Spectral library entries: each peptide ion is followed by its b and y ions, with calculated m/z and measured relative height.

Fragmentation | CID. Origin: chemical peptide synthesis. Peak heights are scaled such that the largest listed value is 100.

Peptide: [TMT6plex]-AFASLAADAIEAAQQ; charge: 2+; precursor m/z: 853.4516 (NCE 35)
275.135	3	y2
346.172	3	y3
417.209	6	y4
448.276	3	b2
519.313	12	b3
546.252	15	y5
606.345	6	b4
659.336	12	y6
719.429	30	b5
730.373	12	y7
790.466	30	b6
845.400	18	y8
861.503	27	b7
916.437	6	y9
976.530	30	b8
987.474	6	y10
1047.567	48	b9
1160.651	100	b10
1187.590	3	y12
1289.694	55	b11
1360.731	48	b12
1431.768	70	b13

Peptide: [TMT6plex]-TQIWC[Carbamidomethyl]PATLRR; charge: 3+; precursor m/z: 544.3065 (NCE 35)
175.119	17	y1
273.180	3	y4++
331.218	9	b1
357.224	47	y6++
437.240	22	y7++
444.304	6	y3
459.276	39	b2
530.279	32	y8++
545.352	1	y4
572.361	94	b3
586.821	7	y9++
616.389	8	y5
650.850	6	y10++
713.442	54	y6
728.900	100	b10++
758.440	47	b4
873.472	7	y7
918.471	25	b5
1059.552	1	y8
1086.560	2	b7
1187.608	1	b8
1300.692	1	y10

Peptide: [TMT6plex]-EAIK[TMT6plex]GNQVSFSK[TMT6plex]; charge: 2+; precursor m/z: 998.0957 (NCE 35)
359.213	9	b1
376.276	12	y1
430.250	11	b2
463.308	20	y2
536.332	1	b6++
543.334	12	b3
600.361	5	b7++
610.376	18	y3
649.895	2	b8++
693.411	4	b9++
697.408	51	y4
726.932	24	y9++
766.945	3	b10++
783.474	7	y10++
796.477	15	y5
810.461	6	b11++
818.993	100	y11++
900.592	42	b4
924.535	8	y6
957.613	15	b5
1038.578	6	y7
1071.656	8	b6
1095.600	52	y8
1199.715	21	b7
1298.783	30	b8
1385.815	13	b9
1452.858	26	y9
1532.884	14	b10
1565.942	8	y10
1619.916	9	b11
1636.979	11	y11

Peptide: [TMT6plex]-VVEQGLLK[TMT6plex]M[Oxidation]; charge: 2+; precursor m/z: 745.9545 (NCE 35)
329.239	33	b1
428.307	17	b2
557.350	33	b3
663.431	100	b8++
685.408	33	b4
855.514	17	b6
968.598	17	b7
1162.670	17	y8

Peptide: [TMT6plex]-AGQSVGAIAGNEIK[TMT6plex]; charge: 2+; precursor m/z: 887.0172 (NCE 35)
301.207	11	b1
358.229	11	b2
376.276	50	y1
486.287	32	b3
487.298	6	y7++
489.360	41	y2
573.319	51	b4
600.861	8	y10++
618.402	15	y3
644.377	31	y11++
672.388	45	b5
729.409	47	b6
732.445	15	y4
736.917	2	y13++
789.467	67	y5
800.446	86	b7
860.504	90	y6
913.530	63	b8
973.588	46	y7
984.568	49	b9
1041.589	12	b10
1044.625	20	y8
1101.646	100	y9
1155.632	16	b11
1200.715	27	y10
1284.675	45	b12
1287.747	29	y11
1397.759	36	b13
1415.806	9	y12
1472.827	18	y13